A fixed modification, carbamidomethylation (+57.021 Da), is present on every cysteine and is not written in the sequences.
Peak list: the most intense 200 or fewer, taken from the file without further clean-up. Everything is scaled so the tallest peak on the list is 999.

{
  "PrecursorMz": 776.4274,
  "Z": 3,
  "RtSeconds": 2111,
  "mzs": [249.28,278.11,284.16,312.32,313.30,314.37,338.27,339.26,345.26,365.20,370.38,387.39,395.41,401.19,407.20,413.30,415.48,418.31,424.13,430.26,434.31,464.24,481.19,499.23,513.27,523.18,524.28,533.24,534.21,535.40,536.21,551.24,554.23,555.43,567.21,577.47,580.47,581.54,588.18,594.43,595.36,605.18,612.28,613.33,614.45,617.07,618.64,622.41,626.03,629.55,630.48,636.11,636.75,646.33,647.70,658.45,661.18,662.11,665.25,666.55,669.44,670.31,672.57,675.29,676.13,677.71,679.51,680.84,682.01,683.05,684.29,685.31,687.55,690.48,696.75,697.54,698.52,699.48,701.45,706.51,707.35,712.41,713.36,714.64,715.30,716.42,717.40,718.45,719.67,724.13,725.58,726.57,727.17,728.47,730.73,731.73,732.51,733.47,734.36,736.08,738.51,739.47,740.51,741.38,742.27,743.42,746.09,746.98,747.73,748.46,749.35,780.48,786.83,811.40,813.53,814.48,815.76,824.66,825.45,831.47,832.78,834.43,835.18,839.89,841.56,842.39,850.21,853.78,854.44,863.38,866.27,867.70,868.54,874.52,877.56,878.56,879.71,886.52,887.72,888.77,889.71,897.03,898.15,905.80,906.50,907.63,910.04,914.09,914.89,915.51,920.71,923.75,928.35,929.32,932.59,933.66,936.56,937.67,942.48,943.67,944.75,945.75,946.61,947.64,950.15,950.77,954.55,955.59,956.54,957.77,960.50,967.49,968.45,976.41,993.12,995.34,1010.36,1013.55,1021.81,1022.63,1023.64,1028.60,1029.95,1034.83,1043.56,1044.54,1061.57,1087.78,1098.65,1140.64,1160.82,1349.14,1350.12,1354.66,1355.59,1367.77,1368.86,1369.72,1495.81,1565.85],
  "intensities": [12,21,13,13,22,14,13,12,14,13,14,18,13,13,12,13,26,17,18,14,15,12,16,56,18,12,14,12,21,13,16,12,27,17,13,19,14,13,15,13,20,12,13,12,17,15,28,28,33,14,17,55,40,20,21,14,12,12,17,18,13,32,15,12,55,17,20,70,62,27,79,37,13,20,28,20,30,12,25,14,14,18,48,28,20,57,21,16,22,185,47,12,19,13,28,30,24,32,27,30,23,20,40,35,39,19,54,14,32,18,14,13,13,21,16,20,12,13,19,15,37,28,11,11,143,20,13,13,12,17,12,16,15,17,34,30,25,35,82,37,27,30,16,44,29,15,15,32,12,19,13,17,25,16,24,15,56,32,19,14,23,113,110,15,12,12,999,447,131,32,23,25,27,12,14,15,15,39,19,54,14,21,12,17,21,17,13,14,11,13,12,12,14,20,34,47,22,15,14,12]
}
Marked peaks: [(716.42, "b(7)-NH3"), (717.40, "b(7)-NH3 isotope"), (733.47, "b(7)"), (814.48, "b(8)-H2O"), (841.56, "y(15)^2+"), (887.72, "b(16)^2+"), (945.75, "y(17)-H2O^2+"), (954.55, "y(17)^2+"), (960.50, "b(9)"), (967.49, "y(9)"), (1022.63, "y(18)^2+"), (1043.56, "b(19)^2+"), (1367.77, "y(12)"), (1368.86, "y(12) isotope")]
Best hit: LGIK[Label:13C(6)15N(2)]PESVQPHR[Label:13C(6)15N(4)]PTTNPNTSK[Label:13C(6)15N(2)] (confidence 0.99)
Modifications: a heavy SILAC label on K4, a heavy SILAC label on R12 and a heavy SILAC label on K21; Chemical formula: C81[13C]18H165N23[15N]8O32; Backbone bonds with an ion: 8 of 20; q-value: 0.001; Protein: Cysteine and glycine-rich protein 2 (CSRP2, Q16527); Protein's organism: Homo sapiens; Precursor neutral mass: 2326.260 Da

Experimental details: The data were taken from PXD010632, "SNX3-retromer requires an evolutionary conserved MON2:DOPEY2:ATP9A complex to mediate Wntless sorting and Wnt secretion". The sample comes from Homo sapiens. Conditions of this sample: strain: RPE-1; material: cell lysate; extract: GFP nanotrap immunoprecipitation; silac channels: GFP (light), GFP-SNX3 (medium), GFP-SNX12 (heavy). The sample was digested using trypsin. Run on LTQ Orbitrap Velos, fragmented with CID. Low-resolution MS/MS; allow 0.5 m/z on fragment masses.